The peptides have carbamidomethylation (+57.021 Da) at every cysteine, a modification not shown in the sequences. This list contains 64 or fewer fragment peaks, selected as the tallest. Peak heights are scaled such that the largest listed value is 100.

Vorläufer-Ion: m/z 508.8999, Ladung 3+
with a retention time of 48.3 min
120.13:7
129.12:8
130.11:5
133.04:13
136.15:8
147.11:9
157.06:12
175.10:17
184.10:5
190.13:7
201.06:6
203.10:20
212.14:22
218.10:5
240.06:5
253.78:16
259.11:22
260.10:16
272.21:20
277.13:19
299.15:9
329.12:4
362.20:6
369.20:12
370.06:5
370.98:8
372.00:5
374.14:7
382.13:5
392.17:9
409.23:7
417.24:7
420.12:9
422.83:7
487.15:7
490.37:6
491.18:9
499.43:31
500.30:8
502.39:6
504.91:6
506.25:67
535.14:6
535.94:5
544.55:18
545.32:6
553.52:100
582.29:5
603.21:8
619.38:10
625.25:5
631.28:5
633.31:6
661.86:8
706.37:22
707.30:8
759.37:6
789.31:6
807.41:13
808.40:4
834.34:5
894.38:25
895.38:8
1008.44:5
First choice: SDGCPNSTSLPHPR, confident
Mods: only the fixed ones; Monoisotopic mass: 1523.6787 Da; Protein match: SH2 domain-containing protein 3C (Sh2d3c, Q9QZS8); Observed mass: 1523.678 Da; Residues the ladder does not order: S1-D2
Fragment assignments:
120.13:7 ?
129.12:8 ?
130.11:5 ?
133.04:13 ?
136.15:8 ?
147.11:9 ?
157.06:12 y1-H2O+
175.10:17 y1+
184.10:5 ?
190.13:7 ?
201.06:6 ?
203.10:20 b2+
212.14:22 ?
218.10:5 ?
240.06:5 ?
253.78:16 y4++
259.11:22 b5++
260.10:16 ?
272.21:20 y2+
277.13:19 ?
299.15:9 y8+++
329.12:4 ?
362.20:6 ?
369.20:12 y10+++
370.06:5 ?
370.98:8 ?
372.00:5 ?
374.14:7 ?
382.13:5 ?
392.17:9 y3-NH3+ or a4+
409.23:7 y3+
417.24:7 ?
420.12:9 b4+
422.83:7 ?
487.15:7 ?
490.37:6 ?
491.18:9 ?
499.43:31 ?
500.30:8 ?
502.39:6 ?
504.91:6 y9++
506.25:67 y4+
535.14:6 ?
535.94:5 ?
544.55:18 ?
545.32:6 ?
553.52:100 y10++
582.29:5 ?
603.21:8 a6+
619.38:10 y5+
625.25:5 ?
631.28:5 b6+
633.31:6 y11++
661.86:8 y12++
706.37:22 y6+
707.30:8 y6+ isotope
759.37:6 ?
789.31:6 ?
807.41:13 y7+
808.40:4 y7+ isotope
834.34:5 ?
894.38:25 y8+
895.38:8 y8+ isotope
1008.44:5 y9+

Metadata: Derived from Mus musculus. The study asks how the piRNA-guided protein MIWI2 directs de novo DNA methylation of young transposable elements in male foetal germ cells. Anti-HA affinity purifications from foetal testes of mice carrying HA-tagged SPOCD1 were compared with the same purification from wild-type testes to find SPOCD1-associated proteins, with lysates treated with benzonase. The sample: material: foetal testis; time: embryonic day 16.5; genotype: Spocd1 HA-tagged (Spocd1HA/+); treatment: benzonase; extract: anti-HA immunoprecipitation. The peptides come from proteins digested with trypsin. Data were collected with HCD fragmentation on Orbitrap Fusion Lumos. The fragment scans are low resolution (about ±0.5 m/z).